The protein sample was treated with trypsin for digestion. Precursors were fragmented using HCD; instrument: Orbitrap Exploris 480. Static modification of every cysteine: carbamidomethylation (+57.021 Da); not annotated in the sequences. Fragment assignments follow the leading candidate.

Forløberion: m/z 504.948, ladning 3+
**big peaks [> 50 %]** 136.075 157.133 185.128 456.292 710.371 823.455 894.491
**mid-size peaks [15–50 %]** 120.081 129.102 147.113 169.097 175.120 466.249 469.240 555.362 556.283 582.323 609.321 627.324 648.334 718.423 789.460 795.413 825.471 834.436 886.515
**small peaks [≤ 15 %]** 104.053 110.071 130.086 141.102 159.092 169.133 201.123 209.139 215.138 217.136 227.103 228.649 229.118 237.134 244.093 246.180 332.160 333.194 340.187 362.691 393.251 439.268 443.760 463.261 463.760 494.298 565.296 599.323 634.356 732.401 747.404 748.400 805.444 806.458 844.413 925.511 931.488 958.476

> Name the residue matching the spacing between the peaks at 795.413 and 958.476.
The difference is 163.063, which corresponds to tyrosine (Y), residue mass 163.063.

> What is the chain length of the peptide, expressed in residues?
A total of 14 residues.

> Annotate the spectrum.
y1 at 175.120 | y4 at 456.292 | y4(2+) at 228.649 | y5 at 555.362 | y6 at 718.423 | y7 at 789.460 | y8 at 886.515 | y8(2+) at 443.760 | b2 at 237.134 | b5 at 556.283 | b6 at 627.324 | b7(2+) at 362.691 | b8 at 795.413 | b9 at 958.476 | y4-NH3 at 439.268 | a2 at 209.139 | int(PAY) at 332.160 | immonium H at 110.071 | immonium F at 120.081 | immonium Y at 136.075

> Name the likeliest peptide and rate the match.
HVTFAAPAYVPALR - secure

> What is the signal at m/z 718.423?
The peak at m/z 718.423 belongs to y6, i.e. the last 6 residues (YVPALR), charge 1+.